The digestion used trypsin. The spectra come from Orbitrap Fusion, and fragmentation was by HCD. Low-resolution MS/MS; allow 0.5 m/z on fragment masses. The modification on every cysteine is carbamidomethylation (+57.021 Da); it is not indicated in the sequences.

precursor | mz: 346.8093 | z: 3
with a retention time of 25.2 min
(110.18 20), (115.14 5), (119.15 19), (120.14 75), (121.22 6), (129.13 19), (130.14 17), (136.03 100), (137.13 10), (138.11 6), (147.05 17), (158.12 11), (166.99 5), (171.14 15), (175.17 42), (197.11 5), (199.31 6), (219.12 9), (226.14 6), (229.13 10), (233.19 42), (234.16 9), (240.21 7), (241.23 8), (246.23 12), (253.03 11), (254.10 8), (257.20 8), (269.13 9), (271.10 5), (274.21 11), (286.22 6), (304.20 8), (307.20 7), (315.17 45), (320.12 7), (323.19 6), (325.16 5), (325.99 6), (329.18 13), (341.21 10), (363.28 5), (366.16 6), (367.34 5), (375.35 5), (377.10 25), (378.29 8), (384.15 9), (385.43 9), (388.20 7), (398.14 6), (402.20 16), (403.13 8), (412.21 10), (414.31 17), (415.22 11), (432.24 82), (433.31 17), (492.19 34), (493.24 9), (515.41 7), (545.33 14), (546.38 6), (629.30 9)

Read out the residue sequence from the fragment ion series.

The precursor sits at m/z 346.8093 with charge 3+, so the neutral mass is 1037.406 Da.

y series, read from the C-terminus, starting from water plus a proton (19.018):
y1 175.17: +156.15 = R
y2 246.23: +71.06 = A
y3 377.10: +130.87 = M
y4 492.19: +115.09 = D
y5 629.30: +137.11 = H
Whole peptide (MH+) minus the last y ion: 409.11 = residues left unassigned

From these steps alone: [409.11 Da]HDMAR.

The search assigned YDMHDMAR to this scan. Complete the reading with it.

409.11: YDM, 409.131 by calculation
Total: 1037.406 Da calculated, 1037.406 Da from the precursor.

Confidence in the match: 99%
Peak identities: 175.17 y1 +R | 246.23 y2 +A | 377.10 y3 +M | 492.19 y4 +D | 629.30 y5 +H | 315.17 y5 2+ | 274.21 b4 2+ | 158.12 y1-NH3 | 229.13 y2-NH3 | 110.18 H immonium | 136.03 Y immonium | 378.29 y3 M+1 | 493.24 y4 M+1